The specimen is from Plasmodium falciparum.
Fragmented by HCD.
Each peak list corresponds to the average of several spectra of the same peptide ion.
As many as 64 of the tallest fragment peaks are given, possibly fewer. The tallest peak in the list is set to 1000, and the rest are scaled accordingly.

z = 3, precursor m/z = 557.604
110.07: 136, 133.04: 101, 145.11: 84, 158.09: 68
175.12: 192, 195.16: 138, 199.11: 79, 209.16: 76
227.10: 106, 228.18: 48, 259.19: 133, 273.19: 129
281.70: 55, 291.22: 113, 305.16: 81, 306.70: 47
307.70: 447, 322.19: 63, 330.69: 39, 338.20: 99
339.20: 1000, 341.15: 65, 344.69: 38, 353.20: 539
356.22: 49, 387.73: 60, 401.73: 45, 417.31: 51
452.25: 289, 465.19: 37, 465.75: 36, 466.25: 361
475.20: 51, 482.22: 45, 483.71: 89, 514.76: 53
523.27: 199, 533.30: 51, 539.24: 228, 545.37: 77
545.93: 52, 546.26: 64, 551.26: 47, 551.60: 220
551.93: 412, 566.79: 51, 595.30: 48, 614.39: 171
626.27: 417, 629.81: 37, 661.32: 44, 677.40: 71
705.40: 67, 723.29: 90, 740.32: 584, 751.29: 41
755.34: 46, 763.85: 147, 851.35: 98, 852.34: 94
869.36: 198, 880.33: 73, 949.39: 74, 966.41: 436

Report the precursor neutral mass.
By the relation M = (m/z − 1.00728) × 3, M is 1669.790 Da.

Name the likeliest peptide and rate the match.
[iTRAQ4plex]-K[iTRAQ4plex]QC[Carbamidomethyl]PENSGC[Carbamidomethyl]FR
Reliability: very strong

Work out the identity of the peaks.
133.04 = imm. C(cam) | 145.11 = whole tag | 158.09 = y1-NH3+ | 175.12 = y1+ | 199.11 = PE-CO internal | 209.16 = b1++ | 227.10 = PE internal | 273.19 = b2++ | 305.16 = y2-NH3+ | 322.19 = y2+ | 341.15 = PEN internal | 344.69 = b3-NH3++ | 353.20 = b3++ | 401.73 = b4++ | 417.31 = b1+ | 465.19 = y3-NH3+ | 466.25 = b5++ | 475.20 = y8-NH3++ | 482.22 = y3+ | 483.71 = y8++ | 514.76 = b6-NH3++ | 523.27 = b6++ | 539.24 = y4+ | 545.37 = b2+ | 551.60 = p-H2O+++ | 551.93 = p-NH3+++ | 566.79 = b7++ | 595.30 = b8++ | 626.27 = y5+ | 677.40 = a3+ | 705.40 = b3+ | 723.29 = y6-NH3+ | 740.32 = y6+ | 851.35 = y7-H2O+ | 852.34 = y7-NH3+ | 869.36 = y7+ | 949.39 = y8-NH3+ | 966.41 = y8+